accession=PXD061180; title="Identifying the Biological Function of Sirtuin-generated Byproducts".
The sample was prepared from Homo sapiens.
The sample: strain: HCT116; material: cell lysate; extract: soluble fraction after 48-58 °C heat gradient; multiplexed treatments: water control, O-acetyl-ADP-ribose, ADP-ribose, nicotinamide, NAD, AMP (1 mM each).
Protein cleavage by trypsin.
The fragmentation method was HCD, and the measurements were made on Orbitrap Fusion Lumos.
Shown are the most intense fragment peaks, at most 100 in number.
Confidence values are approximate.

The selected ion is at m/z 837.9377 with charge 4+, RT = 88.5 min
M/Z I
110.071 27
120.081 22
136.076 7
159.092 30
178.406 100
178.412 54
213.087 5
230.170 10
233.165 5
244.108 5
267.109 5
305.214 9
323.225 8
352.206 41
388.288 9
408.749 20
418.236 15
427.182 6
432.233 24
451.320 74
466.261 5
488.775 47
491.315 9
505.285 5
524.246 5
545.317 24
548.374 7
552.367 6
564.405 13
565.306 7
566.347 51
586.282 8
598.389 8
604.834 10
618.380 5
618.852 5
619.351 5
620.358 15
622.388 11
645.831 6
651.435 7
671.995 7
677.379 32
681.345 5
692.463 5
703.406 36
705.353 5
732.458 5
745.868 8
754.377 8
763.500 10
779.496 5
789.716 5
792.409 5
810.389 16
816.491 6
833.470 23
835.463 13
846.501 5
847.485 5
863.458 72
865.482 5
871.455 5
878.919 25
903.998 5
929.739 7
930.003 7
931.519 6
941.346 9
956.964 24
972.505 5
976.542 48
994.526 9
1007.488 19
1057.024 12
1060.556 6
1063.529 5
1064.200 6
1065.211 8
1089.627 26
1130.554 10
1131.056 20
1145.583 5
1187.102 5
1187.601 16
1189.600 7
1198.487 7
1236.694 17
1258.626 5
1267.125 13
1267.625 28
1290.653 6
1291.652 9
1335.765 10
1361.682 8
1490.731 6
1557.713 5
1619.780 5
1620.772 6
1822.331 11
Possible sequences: {"(tmtpro)-SVEGWILFVTGVHEEATEEDIHDK(tmtpro)": "99%"}
Modifications: a TMTpro tag on the N-terminus and a TMTpro tag on K24 | Calculated monoisotopic mass: 3347.7171 Da | Precursor error: +1.4 ppm | Share of listed intensity explained: 59% | Backbone bonds with an ion: 21 of 23 | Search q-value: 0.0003 | Protein's organism: Homo sapiens | Neutral mass: 3347.722 Da | Order taken from the database: S1-V2, G11-V12
Explained peaks: imm(H) = 110.071, imm(F) = 120.081, imm(W) = 159.092, GW internal = 244.108, HE internal = 267.109, whole tag = 305.214, y3++ = 352.206, y4++ = 408.749, y1 = 451.320, y5++ = 466.261, b2 = 491.315, y2 = 566.347, y12+++ = 586.282, b3 = 620.358, y8++ = 645.831, y15+++ = 671.995, b4 = 677.379, y9++ = 681.345, y3 = 703.406, y10++ = 745.868, y11++ = 810.389, y4 = 816.491, a5 = 835.463, b5 = 863.458, b13++ = 865.482, y12++ = 878.919, b14++ = 930.003, y5 = 931.519, y14++ = 956.964, b6 = 976.542, b15++ = 994.526, y15++ = 1007.488, y16++ = 1057.024, y6 = 1060.556, b7 = 1089.627, y17++ = 1130.554, y17++ isotope = 1131.056, y18++ = 1187.102, y7 = 1189.600, b8 = 1236.694, b20++ = 1267.125, b20++ isotope = 1267.625, y8 = 1290.653, y8 isotope = 1291.652, b9 = 1335.765, y9 = 1361.682, y10 = 1490.731, y11 = 1619.780, y11 isotope = 1620.772